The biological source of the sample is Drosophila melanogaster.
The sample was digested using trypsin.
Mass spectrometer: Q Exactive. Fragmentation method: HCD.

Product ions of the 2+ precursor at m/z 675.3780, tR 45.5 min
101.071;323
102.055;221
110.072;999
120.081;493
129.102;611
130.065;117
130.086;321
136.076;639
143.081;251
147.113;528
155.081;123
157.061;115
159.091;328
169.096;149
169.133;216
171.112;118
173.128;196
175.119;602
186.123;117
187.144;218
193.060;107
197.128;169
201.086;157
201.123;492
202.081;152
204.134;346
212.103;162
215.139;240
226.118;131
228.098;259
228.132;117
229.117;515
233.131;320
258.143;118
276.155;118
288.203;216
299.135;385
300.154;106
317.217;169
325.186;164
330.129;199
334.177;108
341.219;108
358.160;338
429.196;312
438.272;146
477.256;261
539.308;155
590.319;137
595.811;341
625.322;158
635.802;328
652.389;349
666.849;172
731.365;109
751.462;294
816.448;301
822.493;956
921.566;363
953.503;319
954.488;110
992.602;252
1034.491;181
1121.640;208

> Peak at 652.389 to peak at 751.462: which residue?
A gap of 99.073 fits valine (V), residue mass 99.068.

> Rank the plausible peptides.
VEEAVAVLQVHR (confidence 99%)

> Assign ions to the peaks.
immonium H: 110.072
y7: 822.493
y1: 175.119
b2: 229.117
a2: 201.123
y8: 921.566
y5: 652.389
b3: 358.160
immonium Q: 101.071
b4: 429.196
y6: 751.462
y9: 992.602
immonium E: 102.055
y10: 1121.640
internal EEA: 330.129
y4: 539.308
internal VLQ: 341.219
internal EAV: 300.154

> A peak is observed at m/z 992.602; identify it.
Ion: y9. m/z: 992.602. Corresponds to the last 9 residues (AVAVLQVHR), charge 1+.

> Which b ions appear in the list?
b2, b3 and b4.